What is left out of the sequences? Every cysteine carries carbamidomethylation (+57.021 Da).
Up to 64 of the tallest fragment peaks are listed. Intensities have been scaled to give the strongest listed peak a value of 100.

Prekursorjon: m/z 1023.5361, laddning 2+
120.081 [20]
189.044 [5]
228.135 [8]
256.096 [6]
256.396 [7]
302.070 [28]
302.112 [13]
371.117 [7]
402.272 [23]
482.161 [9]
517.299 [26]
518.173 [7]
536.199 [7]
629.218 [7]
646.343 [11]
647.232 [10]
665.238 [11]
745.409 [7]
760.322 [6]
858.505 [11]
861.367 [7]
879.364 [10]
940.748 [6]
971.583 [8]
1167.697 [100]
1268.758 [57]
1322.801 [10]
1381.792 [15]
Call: FDDGTEITPVLLVEN[Deamidated]GVVK (high, 99%)
Modified residues: deamidation on N15; Chemical formula: C92H148N20O32; Intensity explained: 71%; Bonds covered: 10 of 18; Protein: Large ribosomal subunit protein uL15 (rplO, A0A3Q8CL72); Protein positions: 83-101; Neutral mass: 2045.058 Da; Residues whose order the peaks leave open: F1-T5, P9-V10, G16-K19
Peak assignments: 402.272 [y4], 517.299 [y5], 646.343 [y6], 745.409 [y7], 858.505 [y8], 971.583 [y9], 1167.697 [y11], 1268.758 [y12], 536.199 [b5], 665.238 [b6], 879.364 [b8], 647.232 [b6-H2O], 760.322 [b7-H2O], 861.367 [b8-H2O], 120.081 [immonium F]

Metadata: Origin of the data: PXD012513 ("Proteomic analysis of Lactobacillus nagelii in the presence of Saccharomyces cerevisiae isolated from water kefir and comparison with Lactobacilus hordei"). Recorded for this sample: organism: Liquorilactobacillus hordei; strain: TMW 1.1822; material: whole culture cells; treatment: none (single culture); time: 10 hour; medium: water kefir medium. Digestion was done with trypsin. Mass spectrometer Q Exactive HF, fragmentation HCD.